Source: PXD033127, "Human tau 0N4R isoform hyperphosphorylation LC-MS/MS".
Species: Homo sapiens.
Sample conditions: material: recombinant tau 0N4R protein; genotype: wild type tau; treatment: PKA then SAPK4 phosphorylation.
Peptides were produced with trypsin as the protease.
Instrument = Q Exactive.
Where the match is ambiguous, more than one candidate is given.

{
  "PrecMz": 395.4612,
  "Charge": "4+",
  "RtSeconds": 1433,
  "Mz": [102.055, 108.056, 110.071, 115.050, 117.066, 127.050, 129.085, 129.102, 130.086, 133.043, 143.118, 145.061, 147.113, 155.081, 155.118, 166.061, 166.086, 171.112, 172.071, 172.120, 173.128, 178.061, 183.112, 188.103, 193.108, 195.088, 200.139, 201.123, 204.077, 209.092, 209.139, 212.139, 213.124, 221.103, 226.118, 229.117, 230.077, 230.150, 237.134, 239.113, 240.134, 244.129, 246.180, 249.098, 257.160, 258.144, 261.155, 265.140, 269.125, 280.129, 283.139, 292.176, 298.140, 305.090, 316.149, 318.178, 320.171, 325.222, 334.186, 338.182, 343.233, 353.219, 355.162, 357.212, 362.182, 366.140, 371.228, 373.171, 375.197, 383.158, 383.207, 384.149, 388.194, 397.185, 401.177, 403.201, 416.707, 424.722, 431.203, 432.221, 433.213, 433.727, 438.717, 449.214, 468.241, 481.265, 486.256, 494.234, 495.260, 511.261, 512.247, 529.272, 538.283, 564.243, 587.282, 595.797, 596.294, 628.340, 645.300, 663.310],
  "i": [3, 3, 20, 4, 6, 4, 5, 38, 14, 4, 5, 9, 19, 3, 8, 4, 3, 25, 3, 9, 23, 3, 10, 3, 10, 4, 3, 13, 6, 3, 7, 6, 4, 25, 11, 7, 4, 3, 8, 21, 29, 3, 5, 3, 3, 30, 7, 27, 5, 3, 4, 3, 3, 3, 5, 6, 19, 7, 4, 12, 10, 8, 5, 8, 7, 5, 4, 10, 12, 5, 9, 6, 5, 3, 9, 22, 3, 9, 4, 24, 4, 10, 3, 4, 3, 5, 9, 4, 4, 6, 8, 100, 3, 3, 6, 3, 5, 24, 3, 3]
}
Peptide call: IGSLDNITHVPGGGNK, high, 99%
Modified residues: none | Formula: C67H111N21O23 | Monoisotopic mass: 1577.8162 Da | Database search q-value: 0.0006 | Source protein: Microtubule-associated protein tau (MAPT, P10636) | Organism: Homo sapiens | Order not shown by the fragments: I1-G2, N6-I7
Annotated peaks: 529.27: y6 | 129.10: y1-H2O | 258.14: b3 | 240.13: b3-H2O | 265.14: y6^2+ | 221.10: TH-H2O internal | 171.11: b2 | 432.22: y5 | 628.34: y7 | 173.13: SL-CO internal | 239.11: TH internal | 110.07: imm H | 147.11: y1 | 320.17: THV-H2O internal | 130.09: y1-NH3 | 201.12: SL internal | 375.20: y4 | 338.18: THV internal | 373.17: GSLD internal | 343.23: a4 | 433.73: y9^2+ | 183.11: SL-H2O internal | 145.06: GS internal | 424.72: y9-H2O^2+ | 486.26: b5 | 383.21: y8^2+ | 237.13: HV internal | 353.22: b4-H2O | 512.25: y6-NH3 | 209.14: HV-CO internal | 229.12: LD internal | 261.16: y2 | 318.18: y3 | 117.07: GS-CO internal | 143.12: a2 | 269.13: PGGG internal | 596.29: y12-NH3^2+ | 481.27: y10-H2O^2+ | 316.15: SLD internal | 334.19: HVP internal | 371.23: b4 | 127.05: GS-H2O internal | 115.05: GG internal | 230.08: DN internal | 595.80: y12-H2O^2+ | 230.15: a3 | 468.24: b5-H2O | 298.14: SLD-H2O internal | 244.13: y2-NH3 | 538.28: y11-H2O^2+ | 188.10: y4^2+ | 155.08: PG internal | 172.07: GN internal